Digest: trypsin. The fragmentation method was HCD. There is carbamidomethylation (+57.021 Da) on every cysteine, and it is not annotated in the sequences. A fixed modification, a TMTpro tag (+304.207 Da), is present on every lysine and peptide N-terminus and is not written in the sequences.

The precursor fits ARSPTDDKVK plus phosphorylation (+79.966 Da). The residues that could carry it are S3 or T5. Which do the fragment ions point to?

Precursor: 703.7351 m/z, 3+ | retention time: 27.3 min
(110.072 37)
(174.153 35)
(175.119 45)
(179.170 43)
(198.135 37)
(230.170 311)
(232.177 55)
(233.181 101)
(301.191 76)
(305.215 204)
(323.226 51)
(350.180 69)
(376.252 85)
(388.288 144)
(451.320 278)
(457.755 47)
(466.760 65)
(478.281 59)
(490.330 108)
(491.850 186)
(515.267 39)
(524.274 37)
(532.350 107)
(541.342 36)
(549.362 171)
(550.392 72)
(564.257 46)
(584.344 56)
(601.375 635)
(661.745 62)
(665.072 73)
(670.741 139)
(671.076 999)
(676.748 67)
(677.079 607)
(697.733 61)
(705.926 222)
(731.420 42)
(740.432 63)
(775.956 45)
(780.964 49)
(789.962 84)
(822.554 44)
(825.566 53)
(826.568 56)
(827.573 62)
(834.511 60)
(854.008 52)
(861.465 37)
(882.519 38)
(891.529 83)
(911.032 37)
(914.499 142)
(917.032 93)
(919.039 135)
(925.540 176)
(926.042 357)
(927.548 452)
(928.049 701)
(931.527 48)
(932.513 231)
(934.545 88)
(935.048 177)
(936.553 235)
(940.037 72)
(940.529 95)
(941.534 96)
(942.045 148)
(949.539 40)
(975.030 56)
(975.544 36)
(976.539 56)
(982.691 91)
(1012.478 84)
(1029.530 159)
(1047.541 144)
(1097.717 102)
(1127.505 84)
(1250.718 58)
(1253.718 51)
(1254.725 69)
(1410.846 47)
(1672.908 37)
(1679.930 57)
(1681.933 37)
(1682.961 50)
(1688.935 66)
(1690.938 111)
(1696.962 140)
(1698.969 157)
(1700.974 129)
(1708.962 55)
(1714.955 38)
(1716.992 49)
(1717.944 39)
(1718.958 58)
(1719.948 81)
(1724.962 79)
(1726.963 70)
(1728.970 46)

The modification is located at S3, i.e. ARS[Phospho]PTDDKVK. S3, not T5, is consistent with b3(2+) at 350.180, y7(2+) at 705.926 and y7 at 1410.846.

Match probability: 99%
Interpreted peaks:
m/z 671.076: precursor-98(3+)
m/z 601.375: b3-98
m/z 451.320: y1
m/z 705.926: y7(2+)
m/z 305.215: intact tag
m/z 491.850: y3(2+)
m/z 549.362: y4(2+)
m/z 1029.530: b7-98
m/z 914.499: b6-98
m/z 532.350: b2
m/z 1097.717: y4
m/z 982.691: y3
m/z 376.252: b1
m/z 1012.478: b6
m/z 1127.505: b7
m/z 301.191: b3-98(2+)
m/z 550.392: y2
m/z 350.180: b3(2+)
m/z 740.432: y8-98(2+)
m/z 697.733: precursor-18(3+)
m/z 457.755: b6-98(2+)
m/z 1410.846: y7
m/z 564.257: b7(2+)
m/z 731.420: b8-98(2+)
m/z 515.267: b7-98(2+)
m/z 861.465: internal-PTDDK